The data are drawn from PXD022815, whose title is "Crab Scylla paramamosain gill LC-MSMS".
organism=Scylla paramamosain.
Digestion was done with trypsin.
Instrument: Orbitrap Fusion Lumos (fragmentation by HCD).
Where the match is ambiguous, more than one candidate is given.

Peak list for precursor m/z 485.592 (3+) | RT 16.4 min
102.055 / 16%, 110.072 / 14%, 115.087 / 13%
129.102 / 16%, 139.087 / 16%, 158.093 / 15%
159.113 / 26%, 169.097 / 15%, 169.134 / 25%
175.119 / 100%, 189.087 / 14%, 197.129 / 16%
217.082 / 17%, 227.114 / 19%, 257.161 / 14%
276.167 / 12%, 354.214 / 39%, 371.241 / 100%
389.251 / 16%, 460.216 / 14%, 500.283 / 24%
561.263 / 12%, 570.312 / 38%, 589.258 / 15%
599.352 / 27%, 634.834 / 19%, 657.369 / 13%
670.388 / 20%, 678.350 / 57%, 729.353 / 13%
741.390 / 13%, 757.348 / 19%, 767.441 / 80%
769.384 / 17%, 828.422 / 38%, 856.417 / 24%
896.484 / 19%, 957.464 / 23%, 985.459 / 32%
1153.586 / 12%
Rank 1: VSESREPAVEPVR 0.99
Modified residues: none
Molecular formula: C61H103N19O22
Theoretical neutral mass: 1453.7525 Da
Explained intensity: 73%
Bonds covered: 10 of 12
Source protein: Calponin-homology (CH) domain-containing protein (O3P69_019218, A0AAW0SWZ8)
Residues: 2472-2484
Annotation:
imm(E)	102.055
y1-NH3	158.093
a2	159.113
b2-H2O	169.097
PV-CO internal	169.134
y1	175.119
SE-CO internal	189.087
PV internal	197.129
SE internal	217.082
y2-NH3	257.161
y3-NH3	354.214
y3	371.241
SESR internal	460.216
y4	500.283
y10++	570.312
y5	599.352
y11++	634.834
y6	670.388
y12++	678.350
y7	767.441
a8	828.422
b8	856.417
y8	896.484